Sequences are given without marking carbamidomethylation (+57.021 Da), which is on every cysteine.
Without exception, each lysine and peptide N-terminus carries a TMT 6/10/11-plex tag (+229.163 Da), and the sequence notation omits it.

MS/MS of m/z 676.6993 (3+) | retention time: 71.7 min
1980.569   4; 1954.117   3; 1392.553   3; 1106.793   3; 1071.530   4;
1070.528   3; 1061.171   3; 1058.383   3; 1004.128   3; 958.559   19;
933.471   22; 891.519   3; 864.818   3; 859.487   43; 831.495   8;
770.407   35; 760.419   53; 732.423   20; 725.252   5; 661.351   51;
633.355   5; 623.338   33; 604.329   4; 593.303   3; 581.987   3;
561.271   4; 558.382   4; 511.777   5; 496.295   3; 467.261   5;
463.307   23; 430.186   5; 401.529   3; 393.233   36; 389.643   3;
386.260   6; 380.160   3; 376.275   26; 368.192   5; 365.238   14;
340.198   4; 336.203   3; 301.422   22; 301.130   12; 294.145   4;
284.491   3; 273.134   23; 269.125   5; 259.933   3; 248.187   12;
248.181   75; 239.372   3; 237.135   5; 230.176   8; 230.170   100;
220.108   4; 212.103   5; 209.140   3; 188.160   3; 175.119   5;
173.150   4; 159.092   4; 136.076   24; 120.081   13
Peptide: YPNGVVVHYFCSK
Confidence: 99%
Modifications: only the fixed ones | Chemical formula: C89[13C]8H144N20[15N]2O23S | Calculated monoisotopic mass: 2027.0704 Da | Error: +2.8 ppm | Backbone bonds with an ion: 11 of 12 | Residues the ladder does not order: P2-N3
Fragment ions: 120.08 -> imm(F), 136.08 -> imm(Y), 209.14 -> VH-28 internal, 212.10 -> PN internal, 230.17 -> tag ion, 237.14 -> VH internal, 269.13 -> PNG internal, 273.13 -> HY-28 internal, 301.13 -> HY internal, 336.20 -> VVH internal, 365.24 -> a1, 368.19 -> PNGV internal, 376.28 -> y1, 393.23 -> b1, 463.31 -> y2, 467.26 -> PNGVV internal, 604.33 -> b3, 623.34 -> y3, 633.36 -> a4, 661.35 -> b4, 732.42 -> a5, 760.42 -> b5, 770.41 -> y4, 831.50 -> a6, 859.49 -> b6, 933.47 -> y5, 958.56 -> b7, 1070.53 -> y6

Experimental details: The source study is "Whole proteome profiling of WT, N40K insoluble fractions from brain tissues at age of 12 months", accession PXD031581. Organism(s): Mus musculus. Recorded for this sample: run type: fraction series; material: hippocampus; time: 12 months of age; extract: RIPA-insoluble fraction (8 M urea, 2% SDS); tmt mix: wild type and N40K transgenic; fraction: 29. Protein cleavage by trypsin. Mass spectrometer Q Exactive HF, fragmentation HCD.